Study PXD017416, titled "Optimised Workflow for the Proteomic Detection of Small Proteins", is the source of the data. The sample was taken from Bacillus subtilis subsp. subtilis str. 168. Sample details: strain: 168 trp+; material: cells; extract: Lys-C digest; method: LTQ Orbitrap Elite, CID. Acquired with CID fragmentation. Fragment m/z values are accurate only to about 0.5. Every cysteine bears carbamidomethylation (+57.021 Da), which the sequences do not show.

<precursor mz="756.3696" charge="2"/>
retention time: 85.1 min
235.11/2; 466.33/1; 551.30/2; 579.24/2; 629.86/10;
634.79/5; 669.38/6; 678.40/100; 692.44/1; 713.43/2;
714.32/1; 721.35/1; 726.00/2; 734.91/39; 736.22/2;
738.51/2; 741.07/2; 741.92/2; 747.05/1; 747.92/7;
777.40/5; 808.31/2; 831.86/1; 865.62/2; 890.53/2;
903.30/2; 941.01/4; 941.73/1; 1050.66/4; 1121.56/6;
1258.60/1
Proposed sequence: [Carbamyl]-IPHACLPEQFEK
Assignment confidence: fairly confident, 90%
Alternative assignments: -
Mods: carbamylation on the N-terminus | Elemental formula: C67H102N18O20S | Monoisotopic mass: 1510.7238 Da | Error: +0.5 ppm | Intensity explained: 61% | Bond coverage: 6 of 11 | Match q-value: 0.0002 | Precursor neutral mass: 1510.725 Da | Order not shown by the fragments: C5-L6, P7-E8, Q9-K12
Peak assignments:
y4: 551.30
y10(2+): 629.86
y11-18(2+): 669.38
y11(2+): 678.40
y6: 777.40
y8: 1050.66
y9: 1121.56